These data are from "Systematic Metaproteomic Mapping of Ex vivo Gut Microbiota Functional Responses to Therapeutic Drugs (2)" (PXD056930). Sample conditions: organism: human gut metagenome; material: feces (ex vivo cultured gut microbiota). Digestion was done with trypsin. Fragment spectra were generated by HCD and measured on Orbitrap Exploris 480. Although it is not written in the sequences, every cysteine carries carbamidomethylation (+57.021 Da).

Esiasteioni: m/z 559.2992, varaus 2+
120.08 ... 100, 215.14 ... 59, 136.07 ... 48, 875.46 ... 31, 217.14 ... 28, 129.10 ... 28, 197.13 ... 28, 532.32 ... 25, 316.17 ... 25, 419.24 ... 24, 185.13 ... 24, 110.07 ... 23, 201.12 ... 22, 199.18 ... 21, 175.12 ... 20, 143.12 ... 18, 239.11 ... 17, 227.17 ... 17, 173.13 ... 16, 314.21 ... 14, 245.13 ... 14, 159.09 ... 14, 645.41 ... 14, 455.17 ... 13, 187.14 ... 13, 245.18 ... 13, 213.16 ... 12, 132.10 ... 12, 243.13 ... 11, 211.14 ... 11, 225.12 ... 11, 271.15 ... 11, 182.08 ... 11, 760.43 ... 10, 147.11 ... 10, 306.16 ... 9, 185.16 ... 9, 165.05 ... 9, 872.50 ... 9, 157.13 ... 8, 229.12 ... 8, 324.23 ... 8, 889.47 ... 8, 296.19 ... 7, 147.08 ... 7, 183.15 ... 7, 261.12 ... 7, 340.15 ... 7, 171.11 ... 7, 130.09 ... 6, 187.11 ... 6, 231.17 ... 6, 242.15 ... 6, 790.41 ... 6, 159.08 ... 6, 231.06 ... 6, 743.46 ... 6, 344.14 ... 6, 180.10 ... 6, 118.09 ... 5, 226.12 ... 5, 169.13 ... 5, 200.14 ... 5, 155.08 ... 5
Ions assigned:
- y1, 175.12
- y2, 306.16
- y3, 419.24
- y4, 532.32
- y5, 645.41
- y6, 760.43
- y7, 875.46
- b2, 243.13
- b2-H2O, 225.12
- b3-H2O, 340.15
- b4-H2O, 455.17
- a2, 215.14
- int LDD, 344.14
Best match: ELDDLIIMR
Reliability: confident
Could also be: none close
Elemental formula: C48H84N12O16S | Calculated mass: 1116.5849 Da | Precursor mass error: -0.9 ppm | Measured neutral mass: 1116.584 Da | Cleavage: one end was not made by the enzyme